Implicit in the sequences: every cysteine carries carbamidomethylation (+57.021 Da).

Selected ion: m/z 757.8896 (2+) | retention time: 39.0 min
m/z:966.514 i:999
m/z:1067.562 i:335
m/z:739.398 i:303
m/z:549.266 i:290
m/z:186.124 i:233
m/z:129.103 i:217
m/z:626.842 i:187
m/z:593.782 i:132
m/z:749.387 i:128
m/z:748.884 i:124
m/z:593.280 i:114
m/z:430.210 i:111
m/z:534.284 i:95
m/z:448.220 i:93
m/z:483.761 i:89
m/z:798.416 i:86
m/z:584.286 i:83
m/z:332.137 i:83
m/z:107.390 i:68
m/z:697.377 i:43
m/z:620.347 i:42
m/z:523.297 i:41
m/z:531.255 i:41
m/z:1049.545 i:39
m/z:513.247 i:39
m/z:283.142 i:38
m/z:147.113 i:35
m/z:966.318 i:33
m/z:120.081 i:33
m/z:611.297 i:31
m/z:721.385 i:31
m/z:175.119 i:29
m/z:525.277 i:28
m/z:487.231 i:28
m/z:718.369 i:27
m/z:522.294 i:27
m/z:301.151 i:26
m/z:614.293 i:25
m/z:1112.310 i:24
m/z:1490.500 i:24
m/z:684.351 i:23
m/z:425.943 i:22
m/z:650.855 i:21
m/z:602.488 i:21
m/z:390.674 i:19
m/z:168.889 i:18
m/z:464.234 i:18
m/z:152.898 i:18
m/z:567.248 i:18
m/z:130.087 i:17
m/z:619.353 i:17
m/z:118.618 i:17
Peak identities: 175.119 y1, 584.286 y5, 697.377 y6, 798.416 y7, 966.514 y9, 483.761 y9^2, 1067.562 y10, 534.284 y10^2, 626.842 y12^2, 684.351 y13^2, 448.220 b4, 549.266 b5, 1049.545 y10-H2O, 525.277 y10-H2O^2, 430.210 b4-H2O, 531.255 b5-H2O, 748.884 p-H2O^2, 186.124 internal-GK, 301.151 internal-DGK, 120.081 imm. F, 749.387 p-H2O^2 iso1
Interpretation: FDGKTPATLGHNTR
Probability correct: 99%
Also possible: nothing close
Mods: none | Elemental formula: C65H103N21O21 | Calculated mass: 1513.7637 Da | Precursor error: +0.6 ppm | Matched intensity: 67% | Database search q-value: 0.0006 | Neutral mass: 1513.765 Da | Residues whose order the peaks leave open: G3-K4, P6-A7, G10-T13

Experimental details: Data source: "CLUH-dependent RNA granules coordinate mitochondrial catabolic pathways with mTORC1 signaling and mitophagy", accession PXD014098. This sample is of Mus musculus origin. Conditions of this sample: material: primary hepatocytes; genotype: liver-specific Cluh knockout. Proteins were proteolysed with trypsin. Setup: Q Exactive, HCD.